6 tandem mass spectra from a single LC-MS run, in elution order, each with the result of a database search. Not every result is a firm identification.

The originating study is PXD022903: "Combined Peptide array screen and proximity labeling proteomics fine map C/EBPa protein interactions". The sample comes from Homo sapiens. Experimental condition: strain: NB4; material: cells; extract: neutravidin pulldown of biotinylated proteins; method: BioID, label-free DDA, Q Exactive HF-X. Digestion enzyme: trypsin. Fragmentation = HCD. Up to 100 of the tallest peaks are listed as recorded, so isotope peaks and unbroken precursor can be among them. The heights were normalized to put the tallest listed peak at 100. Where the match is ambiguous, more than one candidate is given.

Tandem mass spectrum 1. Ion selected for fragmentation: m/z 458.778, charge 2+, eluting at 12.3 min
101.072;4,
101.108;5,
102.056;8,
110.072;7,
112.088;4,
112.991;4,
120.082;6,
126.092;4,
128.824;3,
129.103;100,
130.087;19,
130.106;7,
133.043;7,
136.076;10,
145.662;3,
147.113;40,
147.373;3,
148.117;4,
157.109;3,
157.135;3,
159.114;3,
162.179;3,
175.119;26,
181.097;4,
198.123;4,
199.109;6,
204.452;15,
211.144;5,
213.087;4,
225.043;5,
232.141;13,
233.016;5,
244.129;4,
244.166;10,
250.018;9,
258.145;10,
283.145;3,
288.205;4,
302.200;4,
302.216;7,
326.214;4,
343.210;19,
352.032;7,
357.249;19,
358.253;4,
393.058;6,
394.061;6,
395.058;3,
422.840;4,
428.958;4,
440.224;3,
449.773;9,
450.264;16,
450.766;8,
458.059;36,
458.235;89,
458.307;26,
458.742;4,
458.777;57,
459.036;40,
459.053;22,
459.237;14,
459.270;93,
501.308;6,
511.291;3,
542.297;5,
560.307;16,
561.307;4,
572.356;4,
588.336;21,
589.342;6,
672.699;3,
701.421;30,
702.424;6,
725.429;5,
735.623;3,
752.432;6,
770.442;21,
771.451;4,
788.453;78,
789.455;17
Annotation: 147.113 y1 +K, 357.249 y3 +PL, 501.308 y5 +GS, 588.336 y6 +S, 701.421 y7 +L, 788.453 y8 +S, 560.307 b6, 770.442 b8 +PL, 129.103 y1-H2O, 130.087 y1-NH3, 198.123 b2-H2O, 199.109 b2-NH3, 542.297 b6-H2O, 752.432 b8-H2O, 101.108 a1, 449.773 prec-H2O++, 450.264 prec-NH3++, 458.777 prec++, 211.144 int PL, 258.145 int LSG, 130.106 y1-H2O iso1, 148.117 y1 iso1, 358.253 y3 iso1, 450.766 prec-NH3++ iso1, 561.307 b6 iso1, 589.342 y6 iso1, 702.424 y7 iso1, 771.451 b8 iso1, 789.455 y8 iso1
Possible identities:
1) KSLSGSPLK [0.99]
Modifications: none

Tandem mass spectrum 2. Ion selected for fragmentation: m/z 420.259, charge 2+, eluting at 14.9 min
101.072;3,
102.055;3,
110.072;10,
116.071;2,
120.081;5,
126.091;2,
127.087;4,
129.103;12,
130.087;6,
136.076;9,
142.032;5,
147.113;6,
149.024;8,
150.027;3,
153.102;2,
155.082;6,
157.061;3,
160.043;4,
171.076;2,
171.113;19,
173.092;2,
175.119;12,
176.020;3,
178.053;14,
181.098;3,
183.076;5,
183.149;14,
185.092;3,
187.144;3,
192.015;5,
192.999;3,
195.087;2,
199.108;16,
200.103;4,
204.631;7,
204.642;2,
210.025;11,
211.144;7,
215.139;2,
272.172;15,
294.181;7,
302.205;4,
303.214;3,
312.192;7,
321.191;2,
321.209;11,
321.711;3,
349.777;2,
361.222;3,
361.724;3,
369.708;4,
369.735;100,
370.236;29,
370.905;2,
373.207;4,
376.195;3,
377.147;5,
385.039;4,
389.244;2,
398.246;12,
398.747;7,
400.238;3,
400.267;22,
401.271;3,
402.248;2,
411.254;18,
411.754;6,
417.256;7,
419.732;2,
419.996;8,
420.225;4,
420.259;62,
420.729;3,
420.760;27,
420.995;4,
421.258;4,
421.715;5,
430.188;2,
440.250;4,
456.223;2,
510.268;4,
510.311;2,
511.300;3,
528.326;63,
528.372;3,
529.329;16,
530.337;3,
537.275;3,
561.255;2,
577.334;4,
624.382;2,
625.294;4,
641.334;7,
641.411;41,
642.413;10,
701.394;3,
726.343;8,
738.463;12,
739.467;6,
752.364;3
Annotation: 147.113 y1 +K, 303.214 y2 +R, 400.267 y3 +P, 528.326 y4 +Q, 641.411 y5 +L, 321.209 y5++, 738.463 y6 +P, 369.735 y6++, 199.108 b2 +TP, 312.192 b3 +L, 440.250 b4 +Q, 129.103 y1-H2O, 130.087 y1-NH3, 511.300 y4-NH3, 624.382 y5-NH3, 361.222 y6-NH3++, 181.098 b2-H2O, 294.181 b3-H2O, 171.113 a2, 411.254 prec-H2O++, 420.259 prec++, 183.149 int PL-CO, 211.144 int PL, 101.072 Q immonium, 321.711 y5++ iso1, 361.724 y6-NH3++ iso1, 370.236 y6++ iso1, 401.271 y3 iso1, 411.754 prec-H2O++ iso1, 420.760 prec++ iso1, 421.258 prec++ iso2, 529.329 y4 iso1, 530.337 y4 iso2, 642.413 y5 iso1, 739.467 y6 iso1
Possible identities:
1) TPLQPRK [0.75]
2) anything else [0.25]

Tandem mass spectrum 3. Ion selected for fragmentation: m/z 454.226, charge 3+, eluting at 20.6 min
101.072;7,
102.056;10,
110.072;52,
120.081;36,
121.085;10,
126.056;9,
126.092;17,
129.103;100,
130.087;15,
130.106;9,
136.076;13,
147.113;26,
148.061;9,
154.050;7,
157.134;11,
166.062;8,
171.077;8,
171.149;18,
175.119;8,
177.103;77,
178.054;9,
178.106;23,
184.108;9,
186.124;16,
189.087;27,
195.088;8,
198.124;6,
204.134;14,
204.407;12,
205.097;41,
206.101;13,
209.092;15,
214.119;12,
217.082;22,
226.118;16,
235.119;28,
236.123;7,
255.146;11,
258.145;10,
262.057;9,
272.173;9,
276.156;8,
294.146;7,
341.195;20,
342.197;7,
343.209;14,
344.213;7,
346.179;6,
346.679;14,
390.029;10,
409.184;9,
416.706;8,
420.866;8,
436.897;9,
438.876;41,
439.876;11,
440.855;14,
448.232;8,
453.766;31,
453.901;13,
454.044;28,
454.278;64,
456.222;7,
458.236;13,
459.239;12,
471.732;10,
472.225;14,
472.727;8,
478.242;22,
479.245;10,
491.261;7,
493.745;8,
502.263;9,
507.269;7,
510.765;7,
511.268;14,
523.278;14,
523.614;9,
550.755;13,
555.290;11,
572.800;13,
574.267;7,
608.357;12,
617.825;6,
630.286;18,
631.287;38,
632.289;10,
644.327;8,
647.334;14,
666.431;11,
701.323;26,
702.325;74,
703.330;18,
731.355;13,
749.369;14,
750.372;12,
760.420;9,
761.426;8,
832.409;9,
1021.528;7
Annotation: 175.119 y1 +R, 507.269 y4 +FQG, 644.327 y5 +H, 731.355 y6 +S, 832.409 y7 +T, 416.706 y7++, 572.800 y10++ +AIQ, 217.082 b2 +SE, 471.732 y8-H2O++, 472.225 y8-NH3++, 189.087 a2, 101.072 Q immonium, 102.056 E immonium, 110.072 H immonium, 120.081 F immonium, 121.085 F immonium iso1, 472.727 y8-NH3++ iso1
Possible identities:
1) SEAIQTSHFQGR [0.99]
Modifications: none
Likely co-fragmented peptide: DKPHVNVGTIGHVDHGK, charge 4, m/z 453.24; its peaks: 147.113 y1, 204.134 y2, 341.195 y3, 456.222 y4, 478.242 b4, 555.290 y5, 749.369 y7

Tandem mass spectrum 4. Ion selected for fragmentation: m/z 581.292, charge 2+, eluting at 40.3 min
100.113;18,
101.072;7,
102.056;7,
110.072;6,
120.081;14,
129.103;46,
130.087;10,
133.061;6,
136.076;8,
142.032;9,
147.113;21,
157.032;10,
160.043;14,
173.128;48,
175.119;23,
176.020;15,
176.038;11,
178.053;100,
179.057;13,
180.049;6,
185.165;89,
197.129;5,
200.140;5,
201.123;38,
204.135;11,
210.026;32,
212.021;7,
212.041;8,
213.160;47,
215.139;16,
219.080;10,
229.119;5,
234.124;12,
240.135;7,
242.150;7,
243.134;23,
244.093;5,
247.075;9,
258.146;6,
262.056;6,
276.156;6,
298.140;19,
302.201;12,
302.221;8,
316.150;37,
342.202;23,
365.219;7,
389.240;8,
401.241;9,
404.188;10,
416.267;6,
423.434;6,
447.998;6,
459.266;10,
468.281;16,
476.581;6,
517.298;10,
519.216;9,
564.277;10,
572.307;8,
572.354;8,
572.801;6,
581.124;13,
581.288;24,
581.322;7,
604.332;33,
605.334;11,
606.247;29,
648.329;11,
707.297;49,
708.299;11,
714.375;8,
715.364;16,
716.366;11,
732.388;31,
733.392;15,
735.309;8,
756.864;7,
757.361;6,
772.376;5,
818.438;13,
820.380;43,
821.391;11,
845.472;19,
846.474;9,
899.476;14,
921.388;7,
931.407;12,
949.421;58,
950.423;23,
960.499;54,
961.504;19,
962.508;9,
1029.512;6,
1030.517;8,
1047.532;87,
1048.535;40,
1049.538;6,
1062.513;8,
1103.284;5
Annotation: 175.119 y1 +R, 404.188 y3 +ND, 519.216 y4 +D, 606.247 y5 +S, 707.297 y6 +T, 820.380 y7 +L, 949.421 y8 +E, 1062.513 y9 +L, 213.160 b2 +VL, 342.202 b3 +E, 931.407 y8-H2O, 185.165 a2, 581.288 prec++, 102.056 E immonium, 708.299 y6 iso1, 950.423 y8 iso1
Possible identities:
1) VLELTSDNDR [0.99]
Modifications: none

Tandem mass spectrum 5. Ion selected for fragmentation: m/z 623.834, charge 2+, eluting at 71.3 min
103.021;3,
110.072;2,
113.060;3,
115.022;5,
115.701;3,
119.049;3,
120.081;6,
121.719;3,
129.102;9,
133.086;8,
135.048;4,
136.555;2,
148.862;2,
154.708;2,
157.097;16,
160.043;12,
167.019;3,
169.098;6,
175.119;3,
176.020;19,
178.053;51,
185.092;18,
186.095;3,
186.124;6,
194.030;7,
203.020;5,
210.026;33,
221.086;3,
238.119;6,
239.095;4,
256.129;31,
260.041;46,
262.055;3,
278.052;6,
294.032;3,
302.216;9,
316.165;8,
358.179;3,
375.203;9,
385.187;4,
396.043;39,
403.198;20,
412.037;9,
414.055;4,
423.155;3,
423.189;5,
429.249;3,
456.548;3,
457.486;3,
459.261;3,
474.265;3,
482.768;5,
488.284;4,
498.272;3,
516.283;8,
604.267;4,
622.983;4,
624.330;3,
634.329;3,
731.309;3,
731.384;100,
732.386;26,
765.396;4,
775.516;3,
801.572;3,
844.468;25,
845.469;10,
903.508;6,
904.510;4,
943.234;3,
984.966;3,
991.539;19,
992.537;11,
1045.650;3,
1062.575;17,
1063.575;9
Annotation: 175.119 y1 +R, 634.329 y5, 731.384 y6 +P, 844.468 y7 +L, 991.539 y8 +F, 1062.575 y9 +A, 185.092 b2 +SP, 256.129 b3 +A, 403.198 b4 +F, 516.283 b5 +L, 238.119 b3-H2O, 385.187 b4-H2O, 498.272 b5-H2O, 157.097 a2, 375.203 a4, 488.284 a5, 169.098 int PA, 316.165 int PAF, 429.249 int PAFL, 120.081 F immonium, 186.095 b2 iso1, 732.386 y6 iso1, 845.469 y7 iso1, 992.537 y8 iso1, 1063.575 y9 iso1
Possible identities:
1) SPAFLPNTFPR [0.99]
Modifications: none

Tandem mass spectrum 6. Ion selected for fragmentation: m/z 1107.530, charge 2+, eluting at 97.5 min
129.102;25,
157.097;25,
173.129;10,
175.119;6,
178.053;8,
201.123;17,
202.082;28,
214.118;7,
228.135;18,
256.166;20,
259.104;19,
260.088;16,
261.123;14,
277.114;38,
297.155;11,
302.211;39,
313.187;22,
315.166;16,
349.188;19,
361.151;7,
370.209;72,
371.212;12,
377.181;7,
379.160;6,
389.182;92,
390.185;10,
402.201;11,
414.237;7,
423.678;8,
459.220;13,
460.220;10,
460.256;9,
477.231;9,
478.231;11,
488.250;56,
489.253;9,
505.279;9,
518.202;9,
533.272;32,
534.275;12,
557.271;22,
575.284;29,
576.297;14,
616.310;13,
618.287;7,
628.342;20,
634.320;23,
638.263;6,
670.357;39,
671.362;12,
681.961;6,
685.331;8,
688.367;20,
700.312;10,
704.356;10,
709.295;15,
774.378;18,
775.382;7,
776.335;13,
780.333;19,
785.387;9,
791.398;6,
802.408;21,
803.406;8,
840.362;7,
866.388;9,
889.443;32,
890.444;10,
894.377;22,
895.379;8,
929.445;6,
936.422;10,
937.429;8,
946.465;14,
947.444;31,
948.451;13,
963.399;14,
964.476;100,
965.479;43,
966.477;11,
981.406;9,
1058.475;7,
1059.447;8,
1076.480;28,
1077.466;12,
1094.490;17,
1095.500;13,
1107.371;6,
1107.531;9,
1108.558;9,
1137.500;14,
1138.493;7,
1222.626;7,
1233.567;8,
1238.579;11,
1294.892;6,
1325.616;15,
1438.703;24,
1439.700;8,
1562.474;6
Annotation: 175.119 y1 +R, 575.284 b6, 889.443 b8 +WK, 1325.616 b11 +EC(cam)F, 1438.703 b12 +L, 557.271 b6-H2O, 1107.531 prec++, 890.444 b8 iso1, 1439.700 b12 iso1
Possible identities:
1) AVASM(ox)VWKEC(cam)FLQDPFNR [0.90]
Modifications: oxidation on M5 and carbamidomethylation on C10